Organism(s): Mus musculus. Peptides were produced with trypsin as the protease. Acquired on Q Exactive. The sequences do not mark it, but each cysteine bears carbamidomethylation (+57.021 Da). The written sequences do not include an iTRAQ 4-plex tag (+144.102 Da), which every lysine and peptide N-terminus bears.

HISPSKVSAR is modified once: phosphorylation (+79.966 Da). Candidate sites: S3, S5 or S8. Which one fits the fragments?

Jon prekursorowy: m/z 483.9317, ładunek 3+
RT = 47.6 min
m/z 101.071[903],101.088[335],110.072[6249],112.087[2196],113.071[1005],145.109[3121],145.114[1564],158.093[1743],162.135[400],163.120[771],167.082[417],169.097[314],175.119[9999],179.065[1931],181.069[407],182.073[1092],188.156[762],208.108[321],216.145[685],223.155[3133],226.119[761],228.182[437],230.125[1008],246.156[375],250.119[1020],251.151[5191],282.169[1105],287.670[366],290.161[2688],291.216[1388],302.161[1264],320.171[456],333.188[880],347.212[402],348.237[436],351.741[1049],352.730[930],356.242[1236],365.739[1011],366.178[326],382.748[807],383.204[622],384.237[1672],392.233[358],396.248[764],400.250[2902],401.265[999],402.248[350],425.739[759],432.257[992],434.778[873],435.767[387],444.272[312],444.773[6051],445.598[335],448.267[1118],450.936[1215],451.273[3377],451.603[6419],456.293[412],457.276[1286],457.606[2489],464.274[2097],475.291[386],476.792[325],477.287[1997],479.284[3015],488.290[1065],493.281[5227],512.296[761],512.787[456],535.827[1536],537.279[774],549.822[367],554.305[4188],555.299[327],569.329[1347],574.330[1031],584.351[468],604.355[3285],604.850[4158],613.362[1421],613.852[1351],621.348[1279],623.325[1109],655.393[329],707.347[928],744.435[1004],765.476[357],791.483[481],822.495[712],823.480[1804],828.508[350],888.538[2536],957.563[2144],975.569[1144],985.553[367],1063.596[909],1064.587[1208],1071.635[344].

Localization to S3 is in line with y6++ at 396.248, y7++ at 444.773 and y7 at 888.538; localization to S5 is not. A modification at S3 accounts for y4 at 432.257, y7++ at 444.773 and y7 at 888.538, whereas one at S8 does not. The answer is S3, corresponding to HIS[Phospho]PSKVSAR.

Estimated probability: 99%
Peak assignments: 175.119 y1 | 246.156 y2 | 333.188 y3 | 432.257 y4 | 352.730 y5++ | 791.483 y6 | 396.248 y6++ | 888.538 y7 | 444.773 y7++ | 282.169 b1 | 158.093 y1-NH3 | 435.767 y7-H2O++ | 957.563 y8-H3PO4 | 479.284 y8-H3PO4++ | 535.827 y9-H3PO4++ | 464.274 b3-H3PO4 | 451.273 prec-H3PO4+++ | 110.072 immonium H | 112.087 immonium R-NH3 | 145.109 cleaved tag